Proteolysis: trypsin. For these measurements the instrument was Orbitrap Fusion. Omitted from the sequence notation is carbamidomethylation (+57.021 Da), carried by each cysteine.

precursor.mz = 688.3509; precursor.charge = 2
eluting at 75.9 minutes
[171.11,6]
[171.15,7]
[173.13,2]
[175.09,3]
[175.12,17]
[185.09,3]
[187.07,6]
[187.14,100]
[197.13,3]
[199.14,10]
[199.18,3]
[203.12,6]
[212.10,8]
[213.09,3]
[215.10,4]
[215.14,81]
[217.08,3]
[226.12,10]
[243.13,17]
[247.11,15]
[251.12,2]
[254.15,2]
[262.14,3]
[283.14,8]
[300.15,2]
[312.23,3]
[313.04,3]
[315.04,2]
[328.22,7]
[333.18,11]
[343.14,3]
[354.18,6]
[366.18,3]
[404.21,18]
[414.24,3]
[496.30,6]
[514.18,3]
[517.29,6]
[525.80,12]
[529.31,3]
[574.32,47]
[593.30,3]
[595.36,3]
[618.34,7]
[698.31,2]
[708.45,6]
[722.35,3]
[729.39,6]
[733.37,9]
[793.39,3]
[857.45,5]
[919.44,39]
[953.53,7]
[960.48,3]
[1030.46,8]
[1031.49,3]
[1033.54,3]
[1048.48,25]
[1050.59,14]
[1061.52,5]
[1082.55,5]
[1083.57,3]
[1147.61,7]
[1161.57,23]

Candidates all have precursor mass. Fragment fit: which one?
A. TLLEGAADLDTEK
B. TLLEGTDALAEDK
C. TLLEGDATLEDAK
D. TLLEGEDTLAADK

Answer: D
A count of matched b and y ions gives 5 for A, 6 for B, 6 for C and 11 for D.

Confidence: 99%
What each peak is:
262.14	y2+
333.18	y3+
404.21	y4+
517.29	y5+
618.34	y6+
733.37	y7+
919.44	y9+
1048.48	y10+
1161.57	y11+
215.14	b2+
328.22	b3+
1030.46	y10-H2O+
197.13	b2-H2O+
187.14	a2+
187.07	int. EG
217.08	int. DT
243.13	int. LE
300.15	int. LEG